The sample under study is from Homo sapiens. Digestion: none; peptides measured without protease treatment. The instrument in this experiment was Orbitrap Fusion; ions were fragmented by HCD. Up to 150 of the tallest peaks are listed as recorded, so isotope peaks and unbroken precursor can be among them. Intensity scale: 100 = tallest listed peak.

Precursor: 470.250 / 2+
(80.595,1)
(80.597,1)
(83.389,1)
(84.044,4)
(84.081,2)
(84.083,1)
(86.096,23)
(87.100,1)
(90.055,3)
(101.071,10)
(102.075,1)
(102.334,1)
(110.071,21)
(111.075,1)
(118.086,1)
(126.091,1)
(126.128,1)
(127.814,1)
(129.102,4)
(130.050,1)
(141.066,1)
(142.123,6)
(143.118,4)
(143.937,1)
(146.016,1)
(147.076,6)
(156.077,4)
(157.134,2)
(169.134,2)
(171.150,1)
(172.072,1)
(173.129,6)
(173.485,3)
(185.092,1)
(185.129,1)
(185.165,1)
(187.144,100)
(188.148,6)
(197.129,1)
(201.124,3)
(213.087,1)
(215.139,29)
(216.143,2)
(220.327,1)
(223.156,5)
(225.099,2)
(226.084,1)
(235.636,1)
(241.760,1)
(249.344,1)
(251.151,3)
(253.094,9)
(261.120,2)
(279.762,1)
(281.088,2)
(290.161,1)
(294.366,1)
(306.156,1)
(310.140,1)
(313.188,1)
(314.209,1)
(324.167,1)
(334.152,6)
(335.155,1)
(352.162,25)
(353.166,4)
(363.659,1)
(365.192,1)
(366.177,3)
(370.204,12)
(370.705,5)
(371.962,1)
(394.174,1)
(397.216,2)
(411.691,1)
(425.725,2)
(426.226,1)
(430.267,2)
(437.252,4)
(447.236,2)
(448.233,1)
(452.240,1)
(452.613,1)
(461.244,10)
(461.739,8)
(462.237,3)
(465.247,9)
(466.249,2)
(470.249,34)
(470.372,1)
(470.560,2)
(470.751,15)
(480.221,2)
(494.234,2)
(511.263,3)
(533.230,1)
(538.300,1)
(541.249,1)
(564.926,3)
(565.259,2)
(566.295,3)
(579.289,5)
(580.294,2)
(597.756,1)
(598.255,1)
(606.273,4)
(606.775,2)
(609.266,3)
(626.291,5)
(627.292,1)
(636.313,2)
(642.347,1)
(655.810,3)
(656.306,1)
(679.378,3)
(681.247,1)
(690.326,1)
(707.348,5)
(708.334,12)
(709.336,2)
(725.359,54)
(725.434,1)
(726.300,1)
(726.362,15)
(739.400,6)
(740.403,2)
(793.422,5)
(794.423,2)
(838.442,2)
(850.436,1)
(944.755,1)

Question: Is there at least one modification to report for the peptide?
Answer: No modifications to list.

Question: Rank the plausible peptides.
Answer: TIVDHINGA 0.99

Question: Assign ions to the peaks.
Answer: 90.055: y1; 147.076: y2; 261.120: y3; 511.263: y5; 626.291: y6; 725.359: y7; 838.442: y8; 215.139: b2; 314.209: b3; 566.295: b5; 679.378: b6; 793.422: b7; 397.216: b7^2; 850.436: b8; 425.725: b8^2; 494.234: y5-17; 609.266: y6-17; 707.348: y7-18; 708.334: y7-17; 197.129: b2-18; 187.144: a2; 538.300: a5; 461.244: prec-18^2; 461.739: prec-17^2; 470.249: prec^2; 172.072: int. NG; 223.156: int. HI-28; 225.099: int. DH-28; 251.151: int. HI; 253.094: int. DH; 352.162: int. VDH; 365.192: int. HIN; 366.177: int. DHI; 465.247: int. IVDH; 480.221: int. DHIN; 86.096: Imm-L/I; 110.071: Imm-H; 87.100: Imm-L/I 13C; 111.075: Imm-H 13C; 188.148: a2 13C; 216.143: b2 13C; 353.166: int. VDH 13C; 426.226: b8^2 13C; 462.237: prec-17^2 13C; 466.249: int. IVDH 13C; 470.751: prec^2 13C; 627.292: y6 13C; 709.336: y7-17 13C; 726.362: y7 13C; 794.423: b7 13C

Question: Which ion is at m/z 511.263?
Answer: The annotation at m/z 511.263 is y5, which stands for the last 5 residues (HINGA), charge 1+.